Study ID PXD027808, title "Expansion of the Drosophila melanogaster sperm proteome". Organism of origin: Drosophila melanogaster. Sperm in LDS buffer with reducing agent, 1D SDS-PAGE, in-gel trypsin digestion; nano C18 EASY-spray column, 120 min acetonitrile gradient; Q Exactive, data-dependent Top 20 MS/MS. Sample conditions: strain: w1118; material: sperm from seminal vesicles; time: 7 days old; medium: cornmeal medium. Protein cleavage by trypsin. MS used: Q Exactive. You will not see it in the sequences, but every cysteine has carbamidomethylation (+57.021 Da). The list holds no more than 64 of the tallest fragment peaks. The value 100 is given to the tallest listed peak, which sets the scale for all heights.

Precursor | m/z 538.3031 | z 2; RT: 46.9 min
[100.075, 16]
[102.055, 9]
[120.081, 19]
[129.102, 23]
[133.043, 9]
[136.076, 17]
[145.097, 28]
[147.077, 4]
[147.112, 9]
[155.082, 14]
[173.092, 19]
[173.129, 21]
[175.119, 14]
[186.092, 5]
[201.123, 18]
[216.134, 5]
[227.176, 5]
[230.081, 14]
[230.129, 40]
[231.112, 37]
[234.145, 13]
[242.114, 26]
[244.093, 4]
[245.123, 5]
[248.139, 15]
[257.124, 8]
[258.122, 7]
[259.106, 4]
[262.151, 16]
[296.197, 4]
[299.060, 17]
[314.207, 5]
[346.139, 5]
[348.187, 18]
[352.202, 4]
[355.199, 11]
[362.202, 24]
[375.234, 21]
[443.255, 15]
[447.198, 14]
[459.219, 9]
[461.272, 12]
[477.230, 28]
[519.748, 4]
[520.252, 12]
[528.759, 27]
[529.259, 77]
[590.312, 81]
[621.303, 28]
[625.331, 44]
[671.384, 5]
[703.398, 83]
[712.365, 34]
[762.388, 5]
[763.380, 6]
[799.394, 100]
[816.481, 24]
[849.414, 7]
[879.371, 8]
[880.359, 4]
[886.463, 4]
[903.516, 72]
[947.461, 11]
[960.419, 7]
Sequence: ATSLLLENSK
Reliability: 99%
Competing matches: -
Elemental formula: C46H82N12O17; Matched intensity: 40%; Order not shown by the fragments: A1-T2
Identified fragments:
mz,ion
147.112,y1
234.145,y2
348.187,y3
477.230,y4
590.312,y5
703.398,y6
352.202,y6++
816.481,y7
903.516,y8
173.092,b2
129.102,y1-H2O
216.134,y2-H2O
459.219,y4-H2O
443.255,y8-H2O++
155.082,b2-H2O
242.114,b3-H2O
355.199,b4-H2O
145.097,a2
296.197,int(SLL-H2O)
314.207,int(SLL)
102.055,imm. E
Further peaks fit a co-eluting peptide: YKEDVEDICVGASK, charge 3, m/z 538.25; its peaks: y4 362.202, y5 461.272, y6 621.303, y8 849.414, b7 879.371